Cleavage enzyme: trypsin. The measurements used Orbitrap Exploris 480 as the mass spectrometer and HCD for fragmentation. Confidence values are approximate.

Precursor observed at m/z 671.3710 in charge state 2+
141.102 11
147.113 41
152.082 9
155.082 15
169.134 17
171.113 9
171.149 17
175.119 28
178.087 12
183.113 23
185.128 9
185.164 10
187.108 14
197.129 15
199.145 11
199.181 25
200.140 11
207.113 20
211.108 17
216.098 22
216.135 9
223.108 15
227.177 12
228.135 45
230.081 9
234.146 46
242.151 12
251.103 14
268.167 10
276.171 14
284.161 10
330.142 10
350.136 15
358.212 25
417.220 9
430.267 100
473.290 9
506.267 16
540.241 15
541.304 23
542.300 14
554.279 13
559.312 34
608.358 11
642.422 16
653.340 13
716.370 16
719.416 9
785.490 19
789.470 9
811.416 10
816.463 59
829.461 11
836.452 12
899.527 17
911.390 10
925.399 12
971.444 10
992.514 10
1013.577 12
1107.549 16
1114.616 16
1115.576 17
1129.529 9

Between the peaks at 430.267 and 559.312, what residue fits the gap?
For a gap of 129.045, the match is glutamate (E), with residue mass 129.043.

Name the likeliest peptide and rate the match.
#1 LNTNNLIEPVSK, probability 99%

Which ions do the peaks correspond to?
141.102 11 n/a
147.113 41 y1
152.082 9 n/a
155.082 15 n/a
169.134 17 n/a
171.113 9 n/a
171.149 17 n/a
175.119 28 n/a
178.087 12 n/a
183.113 23 n/a
185.128 9 n/a
185.164 10 n/a
187.108 14 n/a
197.129 15 n/a
199.145 11 n/a
199.181 25 n/a
200.140 11 a2
207.113 20 n/a
211.108 17 b2-NH3
216.098 22 n/a
216.135 9 y2-H2O
223.108 15 n/a
227.177 12 n/a
228.135 45 b2
230.081 9 n/a
234.146 46 y2
242.151 12 n/a
251.103 14 n/a
268.167 10 n/a
276.171 14 n/a
284.161 10 int(PVS)
330.142 10 int(NTN)
350.136 15 n/a
358.212 25 n/a
417.220 9 n/a
430.267 100 y4
473.290 9 n/a
506.267 16 n/a
540.241 15 b5-NH3
541.304 23 y5-H2O
542.300 14 n/a
554.279 13 n/a
559.312 34 y5
608.358 11 n/a
642.422 16 n/a
653.340 13 b6-NH3
716.370 16 n/a
719.416 9 n/a
785.490 19 y7
789.470 9 n/a
811.416 10 n/a
816.463 59 n/a
829.461 11 n/a
836.452 12 n/a
899.527 17 y8
911.390 10 n/a
925.399 12 n/a
971.444 10 n/a
992.514 10 b9-NH3
1013.577 12 y9
1107.549 16 n/a
1114.616 16 y10
1115.576 17 n/a
1129.529 9 n/a

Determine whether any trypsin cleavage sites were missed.
No.

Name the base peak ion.
It is y4 at m/z 430.267: the last 4 residues (PVSK), charge 1+.

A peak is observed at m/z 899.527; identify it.
m/z 899.527 is assigned as y8, that is, the last 8 residues (NLIEPVSK), charge 1+.

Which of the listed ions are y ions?
y1, y2, y4, y5, y7, y8, y9 and y10.